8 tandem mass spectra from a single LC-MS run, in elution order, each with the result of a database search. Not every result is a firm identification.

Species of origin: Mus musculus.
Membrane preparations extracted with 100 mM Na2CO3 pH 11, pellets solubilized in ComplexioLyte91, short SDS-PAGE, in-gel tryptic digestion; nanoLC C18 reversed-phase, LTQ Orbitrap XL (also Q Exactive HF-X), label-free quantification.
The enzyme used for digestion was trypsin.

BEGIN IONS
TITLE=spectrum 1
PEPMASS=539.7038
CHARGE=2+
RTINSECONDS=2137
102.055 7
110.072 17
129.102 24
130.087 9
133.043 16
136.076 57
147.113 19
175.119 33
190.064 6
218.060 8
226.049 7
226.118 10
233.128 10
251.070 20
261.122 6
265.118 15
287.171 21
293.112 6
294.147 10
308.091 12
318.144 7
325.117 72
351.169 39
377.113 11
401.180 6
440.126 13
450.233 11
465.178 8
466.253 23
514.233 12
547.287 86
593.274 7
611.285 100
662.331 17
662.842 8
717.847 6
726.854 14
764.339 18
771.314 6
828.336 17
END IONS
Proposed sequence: VC[Trioxidation]GC[Carbamidomethyl]PYGM[Oxidation]K
Certainty: 0.90
Mods: trioxidation on C2, carbamidomethylation on C4 and oxidation on M8
Bond coverage: 7 of 8
Observed mass: 1077.393 Da
Peak annotations: 611.285 -> y5 | 547.287 -> y5-CH4SO | 136.076 -> imm. Y | 351.169 -> y3 | 129.102 -> y1-H2O | 287.171 -> y3-CH4SO | 251.070 -> b2 | 147.113 -> y1 | 764.339 -> y7-CH4SO | 828.336 -> y7 | 133.043 -> imm. C(cam) | 514.233 -> y4 | 308.091 -> b3 | 450.233 -> y4-CH4SO | 294.147 -> y2 | 130.087 -> y1-NH3 | 465.178 -> PYGM[Oxidation] internal | 318.144 -> PYG internal | 771.314 -> y6

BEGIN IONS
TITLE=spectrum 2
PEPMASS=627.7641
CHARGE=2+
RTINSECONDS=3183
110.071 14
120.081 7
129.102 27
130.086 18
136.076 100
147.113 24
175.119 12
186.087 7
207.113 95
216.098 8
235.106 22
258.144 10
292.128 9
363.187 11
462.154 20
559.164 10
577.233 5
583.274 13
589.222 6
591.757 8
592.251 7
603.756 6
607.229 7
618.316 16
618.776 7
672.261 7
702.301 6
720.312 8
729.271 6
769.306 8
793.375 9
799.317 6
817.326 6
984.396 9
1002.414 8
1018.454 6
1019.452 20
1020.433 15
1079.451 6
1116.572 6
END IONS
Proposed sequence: AYGENIGYSEK and an aluminium ion in place of three protons (+23.958 Da), position not fixed by the fragments
Certainty: 0.90
Observed mass: 1253.514 Da
Peak annotations: 136.076 -> imm. Y | 207.113 -> a2 | 129.102 -> y1-H2O | 147.113 -> y1 | 235.106 -> b2 | 130.086 -> y1-NH3 | 1020.433 -> y9 | 583.274 -> y5 | 363.187 -> y3 | 258.144 -> y2-H2O | 559.164 -> b5 | 292.128 -> b3 | 793.375 -> y7-NH3 | 1002.414 -> y9-H2O | 672.261 -> b6 | 592.251 -> y10^2 | 729.271 -> b7

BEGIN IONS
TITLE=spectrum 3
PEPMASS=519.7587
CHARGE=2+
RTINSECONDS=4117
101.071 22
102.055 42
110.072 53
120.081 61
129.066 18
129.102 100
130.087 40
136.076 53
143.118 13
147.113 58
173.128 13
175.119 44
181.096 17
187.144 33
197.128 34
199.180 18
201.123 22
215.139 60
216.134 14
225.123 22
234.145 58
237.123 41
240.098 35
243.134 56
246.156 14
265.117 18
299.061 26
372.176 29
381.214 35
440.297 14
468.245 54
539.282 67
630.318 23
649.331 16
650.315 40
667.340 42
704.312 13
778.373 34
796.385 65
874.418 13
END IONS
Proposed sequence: [Formyl]-TIEQASFSK
Certainty: 0.85
Mods: formylation on the N-terminus
Bond coverage: 7 of 8
Observed mass: 1037.503 Da
Peak annotations: 129.102 -> y1-H2O | 539.282 -> y5 | 796.385 -> y7 | 120.081 -> imm. F | 215.139 -> a2 | 147.113 -> y1 | 234.145 -> y2 | 243.134 -> b2 | 468.245 -> y4 | 667.340 -> y6 | 102.055 -> a1 | 650.315 -> y6-NH3 | 130.087 -> y1-NH3 | 381.214 -> y3 | 778.373 -> y7-H2O | 372.176 -> b3 | 225.123 -> b2-H2O | 101.071 -> imm. Q | 649.331 -> y6-H2O | 216.134 -> y2-H2O

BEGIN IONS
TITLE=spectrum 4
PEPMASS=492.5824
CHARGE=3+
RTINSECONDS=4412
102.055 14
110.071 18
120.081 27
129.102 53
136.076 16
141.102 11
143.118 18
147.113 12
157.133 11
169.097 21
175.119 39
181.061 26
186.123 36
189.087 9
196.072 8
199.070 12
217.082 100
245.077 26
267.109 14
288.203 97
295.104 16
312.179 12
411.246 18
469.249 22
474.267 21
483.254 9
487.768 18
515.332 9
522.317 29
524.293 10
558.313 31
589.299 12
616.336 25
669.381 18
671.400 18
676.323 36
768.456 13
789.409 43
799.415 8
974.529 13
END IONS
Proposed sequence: DESGIK[Carbamidomethyl]LSDADLR
Certainty: 0.90
Mods: carbamidomethylation on K6
Bond coverage: 8 of 12
Observed mass: 1474.725 Da
Peak annotations: 217.082 -> a2 | 288.203 -> y2 | 789.409 -> y7 | 175.119 -> y1 | 676.323 -> y6 | 245.077 -> b2 | 616.336 -> y11^2 | 474.267 -> y4 | 487.768 -> y8^2 | 102.055 -> imm. E | 974.529 -> y8 | 589.299 -> y5

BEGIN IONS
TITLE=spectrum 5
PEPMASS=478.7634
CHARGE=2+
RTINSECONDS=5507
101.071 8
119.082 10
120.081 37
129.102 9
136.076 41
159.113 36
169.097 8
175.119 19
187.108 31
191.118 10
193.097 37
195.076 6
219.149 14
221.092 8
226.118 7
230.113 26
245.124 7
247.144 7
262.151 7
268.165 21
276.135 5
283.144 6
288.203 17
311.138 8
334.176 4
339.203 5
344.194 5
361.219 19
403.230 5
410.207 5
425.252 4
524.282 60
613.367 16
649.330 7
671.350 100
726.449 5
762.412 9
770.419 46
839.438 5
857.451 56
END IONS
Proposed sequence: VSVFYVSR
Certainty: 0.99
Mods: none
Bond coverage: 7 of 7
Observed mass: 955.512 Da
Peak annotations: 671.350 -> y5 | 524.282 -> y4 | 857.451 -> y7 | 770.419 -> y6 | 136.076 -> imm. Y | 120.081 -> imm. F | 159.113 -> a2 | 187.108 -> b2 | 268.165 -> b3-H2O | 175.119 -> y1 | 361.219 -> y3 | 219.149 -> VF-CO internal | 311.138 -> FY internal | 169.097 -> b2-H2O | 262.151 -> y2 | 245.124 -> y2-NH3 | 247.144 -> VF internal | 283.144 -> FY-CO internal | 344.194 -> y3-NH3 | 410.207 -> VFY internal | 839.438 -> y7-H2O | 334.176 -> SVF internal

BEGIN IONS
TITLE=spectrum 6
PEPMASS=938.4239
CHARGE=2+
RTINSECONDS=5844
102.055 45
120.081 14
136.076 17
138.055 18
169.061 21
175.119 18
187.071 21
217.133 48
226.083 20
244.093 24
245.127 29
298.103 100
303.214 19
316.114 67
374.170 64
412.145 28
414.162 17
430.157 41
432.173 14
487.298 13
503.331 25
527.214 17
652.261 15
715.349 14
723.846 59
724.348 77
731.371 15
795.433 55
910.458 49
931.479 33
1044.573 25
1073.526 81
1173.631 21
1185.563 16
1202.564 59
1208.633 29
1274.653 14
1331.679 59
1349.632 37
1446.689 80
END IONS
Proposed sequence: [Formyl]-GTENPFEYDYETVRK
Certainty: 0.85
Mods: formylation on the N-terminus
Bond coverage: 10 of 14
Observed mass: 1874.833 Da
Peak annotations: 298.103 -> b3-H2O | 1073.526 -> y8 | 1446.689 -> y11 | 724.348 -> y11^2+i | 316.114 -> b3 | 374.170 -> PFE internal | 1202.564 -> y9 | 723.846 -> y11^2 | 795.433 -> y6 | 910.458 -> y7 | 217.133 -> PF-CO internal | 102.055 -> imm. E | 430.157 -> b4 | 1349.632 -> y10 | 245.127 -> PF internal | 412.145 -> b4-H2O | 503.331 -> y4 | 244.093 -> EN internal | 187.071 -> b2 | 169.061 -> b2-H2O | 226.083 -> EN-H2O internal | 303.214 -> y2 | 136.076 -> imm. Y | 527.214 -> b5 | 652.261 -> PFEYD internal | 120.081 -> imm. F

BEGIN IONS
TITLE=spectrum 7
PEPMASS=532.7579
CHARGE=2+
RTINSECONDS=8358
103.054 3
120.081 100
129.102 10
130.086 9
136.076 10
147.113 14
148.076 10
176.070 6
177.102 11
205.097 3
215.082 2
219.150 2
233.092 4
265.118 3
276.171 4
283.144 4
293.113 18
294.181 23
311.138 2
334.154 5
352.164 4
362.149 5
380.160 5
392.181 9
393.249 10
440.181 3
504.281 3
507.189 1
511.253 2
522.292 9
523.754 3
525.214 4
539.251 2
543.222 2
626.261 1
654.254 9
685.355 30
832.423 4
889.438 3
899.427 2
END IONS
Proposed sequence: [Formyl]-FGFYEVFK
Certainty: 0.85
Mods: formylation on the N-terminus
Bond coverage: 7 of 7
Observed mass: 1063.501 Da
Peak annotations: 120.081 -> imm. F | 685.355 -> y5 | 294.181 -> y2 | 293.113 -> YE internal | 147.113 -> y1 | 148.076 -> a1 | 129.102 -> y1-H2O | 393.249 -> y3 | 136.076 -> imm. Y | 654.254 -> b5-H2O | 522.292 -> y4 | 392.181 -> YEV internal | 130.086 -> y1-NH3 | 176.070 -> b1 | 380.160 -> b3 | 362.149 -> b3-H2O | 352.164 -> a3 | 233.092 -> b2 | 283.144 -> FY-CO internal | 525.214 -> b4-H2O | 832.423 -> y6 | 276.171 -> y2-H2O | 523.754 -> parent-H2O^2 | 440.181 -> FYE internal | 504.281 -> y4-H2O | 265.118 -> YE-CO internal | 889.438 -> y7 | 205.097 -> a2 | 311.138 -> FY internal | 215.082 -> b2-H2O | 539.251 -> FYEV internal | 543.222 -> b4

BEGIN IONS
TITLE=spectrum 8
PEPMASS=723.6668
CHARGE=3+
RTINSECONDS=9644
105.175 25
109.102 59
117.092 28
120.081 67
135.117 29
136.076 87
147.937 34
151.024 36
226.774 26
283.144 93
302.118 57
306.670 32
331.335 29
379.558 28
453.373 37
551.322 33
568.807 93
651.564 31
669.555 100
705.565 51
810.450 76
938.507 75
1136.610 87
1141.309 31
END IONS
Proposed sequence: unknown
Observed mass: 2167.979 Da